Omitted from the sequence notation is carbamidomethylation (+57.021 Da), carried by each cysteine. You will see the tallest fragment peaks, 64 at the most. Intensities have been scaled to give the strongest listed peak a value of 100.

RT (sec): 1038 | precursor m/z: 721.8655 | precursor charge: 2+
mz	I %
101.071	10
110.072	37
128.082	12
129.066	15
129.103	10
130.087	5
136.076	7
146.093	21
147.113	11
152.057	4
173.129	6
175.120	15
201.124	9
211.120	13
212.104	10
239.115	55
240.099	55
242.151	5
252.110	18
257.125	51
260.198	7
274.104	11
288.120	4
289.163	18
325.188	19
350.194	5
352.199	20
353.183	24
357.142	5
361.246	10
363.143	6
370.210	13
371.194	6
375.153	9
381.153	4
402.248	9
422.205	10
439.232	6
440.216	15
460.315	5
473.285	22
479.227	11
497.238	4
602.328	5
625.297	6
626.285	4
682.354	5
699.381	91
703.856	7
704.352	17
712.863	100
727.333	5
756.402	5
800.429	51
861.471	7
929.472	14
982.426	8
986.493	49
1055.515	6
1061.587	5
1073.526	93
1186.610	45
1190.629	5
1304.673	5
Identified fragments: prec-H2O(2+) at 712.863 | y10 at 1073.526 | y6 at 699.381 | b2-H2O at 239.115 | b2-NH3 at 240.099 | b2 at 257.125 | y7 at 800.429 | y9 at 986.493 | y11 at 1186.610 | b3-NH3 at 353.183 | y4 at 473.285 | b3-H2O at 352.199 | y2 at 289.163 | y1 at 175.120 | b4-NH3 at 440.216 | y8 at 929.472 | b3 at 370.210 | internal SGE at 274.104 | a1 at 101.071 | internal IS at 201.124 | internal SGET at 375.153 | y3 at 402.248 | internal IS-CO at 173.129 | b4-H2O at 439.232 | b6-H2O at 625.297 | y10-H2O at 1055.515 | y6(2+) at 350.194 | y5 at 602.328 | internal QI at 242.151 | b7-NH3 at 727.333 | y6-NH3 at 682.354 | b5-NH3 at 497.238 | internal GET at 288.120 | b6-NH3 at 626.285
Putative peptide: QQISGETPEAINR - 99%
Precursor mass error: +0.2 ppm
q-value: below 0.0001
Looks chimeric with: HNESISNAEVTLK/2 at m/z 721.37, with y1 at 147.113 | b2 at 252.110 | y2 at 260.198 | y3 at 361.246 | b3 at 381.153 | y4 at 460.315 | y8 at 861.471 | b9 at 982.426 | y10 at 1061.587 | y11 at 1190.629 | y12 at 1304.673

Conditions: Sample details: organism: mouse cecal microbiota; treatment: 100% U-13C glucose labelling; medium: deoxygenated M9 medium with 0.3 g/L sodium thioglycolate; setting: anaerobic incubation. The digesting enzyme was trypsin. Precursors were fragmented using HCD; instrument: Orbitrap Fusion Lumos.